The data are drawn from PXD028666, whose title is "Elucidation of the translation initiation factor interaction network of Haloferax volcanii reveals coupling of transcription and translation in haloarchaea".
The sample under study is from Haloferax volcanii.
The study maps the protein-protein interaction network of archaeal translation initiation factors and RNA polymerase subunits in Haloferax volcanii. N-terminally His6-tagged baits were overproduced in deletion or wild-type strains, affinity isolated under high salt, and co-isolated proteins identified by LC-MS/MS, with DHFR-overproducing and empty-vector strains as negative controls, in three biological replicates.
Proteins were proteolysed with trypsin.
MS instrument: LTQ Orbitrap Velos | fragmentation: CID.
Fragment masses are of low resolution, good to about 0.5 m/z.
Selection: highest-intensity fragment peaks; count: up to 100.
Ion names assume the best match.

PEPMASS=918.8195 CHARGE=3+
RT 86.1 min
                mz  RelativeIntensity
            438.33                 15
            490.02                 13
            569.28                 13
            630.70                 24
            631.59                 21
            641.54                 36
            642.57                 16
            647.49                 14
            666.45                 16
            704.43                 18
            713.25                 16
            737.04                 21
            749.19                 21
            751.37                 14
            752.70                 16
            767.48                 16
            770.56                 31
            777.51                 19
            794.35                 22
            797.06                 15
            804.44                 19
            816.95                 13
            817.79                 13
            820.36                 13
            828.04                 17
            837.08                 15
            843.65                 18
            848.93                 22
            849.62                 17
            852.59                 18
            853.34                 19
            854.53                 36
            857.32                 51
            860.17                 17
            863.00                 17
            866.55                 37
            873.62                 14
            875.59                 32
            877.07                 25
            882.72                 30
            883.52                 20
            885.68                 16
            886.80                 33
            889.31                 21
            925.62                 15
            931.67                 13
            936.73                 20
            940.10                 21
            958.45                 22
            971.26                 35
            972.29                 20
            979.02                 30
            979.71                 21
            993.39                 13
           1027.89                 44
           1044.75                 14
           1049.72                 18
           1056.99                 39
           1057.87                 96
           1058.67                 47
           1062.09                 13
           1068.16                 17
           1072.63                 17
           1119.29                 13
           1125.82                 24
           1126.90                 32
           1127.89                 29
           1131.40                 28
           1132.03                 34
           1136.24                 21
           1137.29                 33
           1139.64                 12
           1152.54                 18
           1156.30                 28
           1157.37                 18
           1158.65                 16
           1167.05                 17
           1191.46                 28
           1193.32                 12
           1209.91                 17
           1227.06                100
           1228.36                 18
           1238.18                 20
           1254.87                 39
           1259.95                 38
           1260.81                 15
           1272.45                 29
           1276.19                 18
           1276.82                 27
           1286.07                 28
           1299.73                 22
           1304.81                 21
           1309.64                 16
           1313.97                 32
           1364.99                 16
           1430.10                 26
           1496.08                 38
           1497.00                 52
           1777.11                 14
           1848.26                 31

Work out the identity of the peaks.
641.54 y7
770.56 y8 +E
1049.72 y11 +AAH
1259.95 y13 +PL
630.70 y13^2+
1430.10 y15 +VA
751.37 y16^2+ +A
857.32 y18^2+ +PD
1136.24 y23^2+
1228.36 y25^2+ +AL
1286.07 y26^2+ +D
886.80 b9
1139.64 b11 +RP
1254.87 b12 +D
713.25 b14^2+ +AV
1496.08 b15 +A
797.06 b16^2+ +P
1777.11 b18 +LA
889.31 b18^2+
1848.26 b19 +A
993.39 b20^2+ +H
1057.87 b21^2+ +E
1191.46 b24^2+ +PVA
1227.06 b25^2+ +A
1304.81 b27^2+ +VG
642.57 y7 M+1
1260.81 y13 M+1

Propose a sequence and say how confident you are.
LADALSDEARPDAVAPLAAHEPVAAVGK
Assignment confidence: 0.99
Next best: none found

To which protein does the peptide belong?
S1 RNA-binding domain-containing protein (GOC85_18150, A0A847TTV7), residues 344 to 371; the same sequence is also encoded elsewhere (other genes: 3).

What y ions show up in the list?
y7, y8, y11, y13, y15, y16, y18, y23, y25 and y26.